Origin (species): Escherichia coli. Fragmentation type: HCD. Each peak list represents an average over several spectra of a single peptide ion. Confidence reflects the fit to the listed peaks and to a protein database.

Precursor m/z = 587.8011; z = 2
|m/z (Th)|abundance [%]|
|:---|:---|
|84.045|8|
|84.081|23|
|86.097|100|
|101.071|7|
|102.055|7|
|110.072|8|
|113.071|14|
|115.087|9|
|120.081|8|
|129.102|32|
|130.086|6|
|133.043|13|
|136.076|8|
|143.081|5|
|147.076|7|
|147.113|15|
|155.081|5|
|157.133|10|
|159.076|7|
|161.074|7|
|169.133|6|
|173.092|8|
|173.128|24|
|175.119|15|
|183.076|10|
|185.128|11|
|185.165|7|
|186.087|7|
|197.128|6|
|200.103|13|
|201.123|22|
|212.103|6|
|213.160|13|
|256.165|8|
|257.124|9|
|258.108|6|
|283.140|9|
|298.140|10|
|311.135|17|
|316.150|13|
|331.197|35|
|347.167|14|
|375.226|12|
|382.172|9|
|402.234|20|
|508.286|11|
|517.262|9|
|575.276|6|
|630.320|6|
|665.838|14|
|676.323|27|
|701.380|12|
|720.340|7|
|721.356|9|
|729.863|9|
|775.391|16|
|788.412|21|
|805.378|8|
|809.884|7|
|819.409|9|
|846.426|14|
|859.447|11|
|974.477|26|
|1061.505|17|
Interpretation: LSDASLADAPSK
Certainty: 0.99
PTMs: none
Monoisotopic mass: 1173.5877 Da
Species: Escherichia coli
Matched peaks:
- immonium K-NH3, 84.081
- immonium L/I, 86.097
- y1-H2O, 129.102
- y1-NH3, 130.086
- y1, 147.113
- LA-CO internal, 157.133
- AS internal, 159.076
- a2, 173.128
- LA internal, 185.128
- b2, 201.123
- ADA internal, 258.108
- b3-H2O, 298.140
- b3, 316.150
- y3, 331.197
- y4, 402.234
- y5, 517.262
- y7, 701.380
- y8, 788.412
- y9, 859.447
- y10, 974.477
- y11, 1061.505